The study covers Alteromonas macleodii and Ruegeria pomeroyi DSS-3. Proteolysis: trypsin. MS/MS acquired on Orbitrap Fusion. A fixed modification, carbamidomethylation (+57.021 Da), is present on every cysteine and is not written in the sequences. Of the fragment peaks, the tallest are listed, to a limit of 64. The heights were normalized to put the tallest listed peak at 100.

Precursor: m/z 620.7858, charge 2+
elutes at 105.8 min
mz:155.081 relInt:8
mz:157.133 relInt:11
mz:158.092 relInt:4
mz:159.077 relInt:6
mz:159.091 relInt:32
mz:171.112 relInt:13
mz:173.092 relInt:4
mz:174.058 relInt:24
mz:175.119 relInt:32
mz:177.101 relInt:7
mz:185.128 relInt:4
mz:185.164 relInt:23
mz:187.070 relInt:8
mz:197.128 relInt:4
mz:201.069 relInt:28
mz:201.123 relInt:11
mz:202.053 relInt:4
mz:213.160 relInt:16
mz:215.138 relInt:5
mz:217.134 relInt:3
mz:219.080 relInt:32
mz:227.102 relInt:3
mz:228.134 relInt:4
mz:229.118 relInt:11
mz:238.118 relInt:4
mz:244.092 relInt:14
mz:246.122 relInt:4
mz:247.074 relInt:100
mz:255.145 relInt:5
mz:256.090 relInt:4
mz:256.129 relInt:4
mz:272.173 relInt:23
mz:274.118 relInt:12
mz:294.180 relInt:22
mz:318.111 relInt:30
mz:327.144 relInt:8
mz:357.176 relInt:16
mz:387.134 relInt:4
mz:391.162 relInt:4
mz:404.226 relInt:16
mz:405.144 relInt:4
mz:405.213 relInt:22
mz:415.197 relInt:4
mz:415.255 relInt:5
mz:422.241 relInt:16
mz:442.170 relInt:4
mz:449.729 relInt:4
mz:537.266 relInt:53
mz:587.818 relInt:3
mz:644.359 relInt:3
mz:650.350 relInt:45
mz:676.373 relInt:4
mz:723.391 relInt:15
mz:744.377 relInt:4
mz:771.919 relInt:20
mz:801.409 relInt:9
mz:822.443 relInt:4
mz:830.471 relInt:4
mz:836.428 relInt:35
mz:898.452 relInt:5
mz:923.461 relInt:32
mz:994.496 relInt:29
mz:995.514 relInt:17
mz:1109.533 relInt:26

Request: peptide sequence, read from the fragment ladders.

Precursor neutral mass is 1239.557 Da (m/z 620.7858, charge state 2+).

Beginning at water plus a proton (19.018), read the y ions from the C-terminus:
y2 294.180: +275.162 = possibly F + K (order not shown)
y3 422.241: +128.061 = Q
y4 537.266: +115.025 = D
y5 650.350: +113.084 = L/I
y6 836.428: +186.078 = W
y7 923.461: +87.033 = S
y8 994.496: +71.035 = A
y9 1109.533: +115.037 = D
The whole peptide (MH+) lies 131.03 above the last y ion, matching M

b ions read from the N-terminal end; the starting point is a proton (1.007):
b2 247.074: +246.067 = possibly D + M (order not shown)
b3 318.111: +71.037 = A
b4 405.144: +87.033 = S

What the steps support is MDASWLDQ[275.162]; they leave the rest open. Leu and Ile weigh the same, so both are written L.

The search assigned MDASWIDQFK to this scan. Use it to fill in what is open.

275.162 Da is FK, whose residues add up to 275.163.
Whole peptide: calculated 1239.559 Da, measured 1239.557.

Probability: 0.99
Annotation: 159.077 int(AS); 159.091 imm. W; 187.070 int(DA); 201.123 int(ID-CO); 219.080 a2; 229.118 int(ID); 244.092 int(DQ); 246.122 int(SW-CO); 247.074 b2; 274.118 int(SW); 294.180 y2; 318.111 b3; 357.176 int(IDQ); 387.134 b4-H2O; 391.162 int(DQF); 404.226 y3-H2O; 405.144 b4; 405.213 y3-NH3; 415.197 int(WID); 422.241 y3; 537.266 y4; 650.350 y5; 836.428 y6; 923.461 y7; 994.496 y8; 1109.533 y9